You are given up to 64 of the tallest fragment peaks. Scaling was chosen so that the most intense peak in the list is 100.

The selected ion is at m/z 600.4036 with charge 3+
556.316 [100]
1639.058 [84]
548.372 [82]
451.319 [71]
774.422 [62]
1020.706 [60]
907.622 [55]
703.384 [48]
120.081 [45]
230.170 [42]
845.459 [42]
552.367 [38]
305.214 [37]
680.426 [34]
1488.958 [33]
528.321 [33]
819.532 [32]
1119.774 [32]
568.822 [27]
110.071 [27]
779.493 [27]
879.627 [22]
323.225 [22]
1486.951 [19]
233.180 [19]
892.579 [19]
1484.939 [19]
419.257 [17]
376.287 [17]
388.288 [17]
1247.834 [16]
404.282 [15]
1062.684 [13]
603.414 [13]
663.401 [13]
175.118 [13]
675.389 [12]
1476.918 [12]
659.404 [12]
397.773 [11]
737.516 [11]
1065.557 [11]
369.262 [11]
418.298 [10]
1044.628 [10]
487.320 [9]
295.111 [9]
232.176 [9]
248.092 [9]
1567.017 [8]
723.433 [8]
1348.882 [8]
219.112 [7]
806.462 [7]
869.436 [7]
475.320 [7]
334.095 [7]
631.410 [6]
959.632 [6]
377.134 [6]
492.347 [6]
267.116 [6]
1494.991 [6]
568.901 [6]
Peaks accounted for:
  451.32 y1 +K(+304.21)
  779.49 y4 +QSL
  892.58 y5 +L
  1062.68 y7 +GI
  737.52 b1 +(+304.21)-K(+304.21)
  369.26 b1++
  397.77 b2++ +G
  907.62 b3 +I
  1020.71 b4 +L
  1348.88 b7 +QSL
  879.63 a3
  305.21 intact tag
Candidate peptides:
1) (+304.21)-K(+304.21)GILQSLK(+304.21) (0.95)
Modified residues: a TMTpro tag on the N-terminus, a TMTpro tag on K1 and a TMTpro tag on K8
Formula: C64[13C]21H150N14[15N]6O20
Calculated mass: 1798.1862 Da
Share of listed intensity explained: 23%
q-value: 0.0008
From protein: Cytosolic carboxypeptidase 1 (Agtpbp1, Q641K1)
Protein's organism: Mus musculus

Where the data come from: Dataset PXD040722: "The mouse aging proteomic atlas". The material is from Mus musculus. The proteins were cleaved with trypsin. The instrument used was Orbitrap Fusion Lumos.